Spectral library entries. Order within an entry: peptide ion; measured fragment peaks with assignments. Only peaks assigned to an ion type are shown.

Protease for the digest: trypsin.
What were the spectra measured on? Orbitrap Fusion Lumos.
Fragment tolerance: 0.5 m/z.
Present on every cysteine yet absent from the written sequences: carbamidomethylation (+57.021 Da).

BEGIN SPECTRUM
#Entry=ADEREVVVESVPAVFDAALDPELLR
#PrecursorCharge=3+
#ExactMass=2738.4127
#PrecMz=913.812
169.08 66 [b2-H2O]
298.22 56 [b3-H2O]
514.40 75 [b9++]
530.46 128 [y4]
548.97 153 [b10-H2O++]
584.30 68 [b5-NH3]
627.44 1000 [y5]
742.51 240 [y6]
799.50 398 [b7]
855.64 277 [y7]
881.53 58 [b8-NH3]
898.58 214 [b8]
926.67 289 [y8]
997.58 345 [y9]
999.68 178 [b19++]
1027.64 199 [b9]
1096.65 340 [b10-H2O or b21-H2O++]
1195.69 103 [b11-H2O]
1203.71 68 [y22-H2O++]
1213.67 896 [b11]
1259.71 510 [y11]
1358.91 141 [y12]
1381.92 120 [b13]
1429.82 74 [y13]
1480.79 61 [b14]
1526.88 615 [y14]
END SPECTRUM
Reliability: 99%

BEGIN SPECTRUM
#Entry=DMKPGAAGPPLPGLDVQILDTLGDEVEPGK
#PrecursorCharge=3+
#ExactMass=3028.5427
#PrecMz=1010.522
204.18 84 [y2]
301.21 657 [y3]
412.30 182 [y4-H2O]
430.30 149 [y4]
658.36 85 [y6]
671.42 102 [b7]
709.60 117 [b15++]
728.31 173 [b8]
773.49 139 [y7]
823.15 222 [b17++]
825.46 85 [b9]
830.44 565 [y8]
879.63 203 [b18++]
943.50 254 [y9]
972.44 97 [y29+++]
997.93 70 [y19++]
1017.61 105 [b11-H2O]
1026.66 66 [y10-H2O]
1035.61 1000 [b11]
1036.50 156 [b11 M+1]
1044.55 405 [y10]
1142.63 142 [y22-H2O++ or y11-NH3]
1159.63 575 [y11]
1189.74 92 [b13]
1254.66 83 [y12-H2O]
1270.78 169 [y26-H2O++]
1272.69 691 [y12]
1302.74 151 [b14]
1385.77 286 [y13]
1417.81 279 [b15]
1496.84 155 [y14-NH3]
1513.92 138 [y14]
1516.87 252 [b16]
1644.94 198 [b17]
1758.00 116 [b18]
END SPECTRUM
Reliability: 99%

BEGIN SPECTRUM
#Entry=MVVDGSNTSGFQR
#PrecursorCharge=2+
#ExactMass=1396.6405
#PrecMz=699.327
175.14 68 [y1]
203.11 291 [a2]
231.19 227 [b2]
330.19 61 [b3]
507.40 82 [y4]
584.42 52 [y11++]
594.37 151 [y5]
677.33 125 [y6-H2O]
695.36 157 [y6]
792.41 304 [y7-NH3]
793.36 163 [y7-NH3 M+1]
809.45 175 [y7]
896.47 159 [y8]
936.52 57 [y9-NH3]
948.45 61 [b10]
953.47 520 [y9]
1050.53 124 [y10-H2O]
1068.51 1000 [y10]
1167.57 846 [y11]
1266.71 62 [y12]
END SPECTRUM
Reliability: 99%

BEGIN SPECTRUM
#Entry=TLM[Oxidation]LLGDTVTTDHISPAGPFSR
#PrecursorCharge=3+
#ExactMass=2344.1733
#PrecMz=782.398
187.21 148 [a2]
362.22 173 [b3]
475.26 132 [b4]
506.30 63 [y4]
563.33 62 [y5]
628.41 71 [b6-NH3]
643.14 55 [y12++]
693.44 177 [y13++]
714.44 74 [y7-NH3]
731.43 341 [y7]
742.83 197 [y14++ or y21-H2O+++]
764.39 68 [b14++]
793.62 182 [y15++]
818.44 642 [y8]
879.69 1000 [y17++]
914.54 61 [y9-NH3]
931.56 263 [y9]
936.29 626 [y18++]
992.80 380 [y19++]
1066.31 192 [y20++]
1068.63 248 [y10]
1183.71 174 [y11]
1284.77 195 [y12]
1385.76 280 [y13]
END SPECTRUM
Reliability: 99%

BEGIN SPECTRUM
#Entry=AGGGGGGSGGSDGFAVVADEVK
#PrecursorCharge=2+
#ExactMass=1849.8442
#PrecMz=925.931
396.24 238 [b7-H2O]
483.27 260 [b8-H2O]
490.23 352 [y4]
540.35 228 [b9-H2O]
561.30 935 [y5]
660.35 1000 [y6]
661.29 198 [y6 M+1]
759.49 453 [y7]
830.49 624 [y8]
831.63 210 [y8 M+1]
874.47 225 [b13]
977.66 208 [y9]
1034.65 782 [y10]
1092.50 410 [b15]
1149.74 423 [y11]
1173.70 260 [b16-H2O]
1191.65 339 [b16]
1218.65 193 [y12-H2O]
1236.72 561 [y12]
1272.76 211 [b17-H2O]
1293.77 610 [y13]
1350.78 915 [y14]
1437.74 654 [y15]
1494.69 315 [y16]
1551.80 277 [y17]
END SPECTRUM
Reliability: 99%

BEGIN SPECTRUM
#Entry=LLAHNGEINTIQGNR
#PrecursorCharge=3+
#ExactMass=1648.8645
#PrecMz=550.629
199.19 80 [a2]
227.25 57 [b2]
346.25 221 [y3]
392.96 81 [y7-H2O++]
435.31 59 [b4]
456.32 68 [y4-H2O]
457.28 161 [y4-NH3]
474.31 1000 [y4]
481.68 90 [b9++]
521.37 144 [a5]
532.47 219 [b10++]
544.63 135 [precursor-H2O+++]
587.39 348 [y5]
688.46 317 [y6]
729.47 60 [b14-H2O++]
735.43 583 [b7]
736.39 56 [b7 M+1]
784.46 155 [y7-H2O]
802.46 258 [y7]
831.53 55 [b8-NH3]
848.50 414 [b8]
962.57 255 [b9]
1045.58 282 [b10-H2O]
1063.57 242 [b10]
END SPECTRUM
Reliability: 99%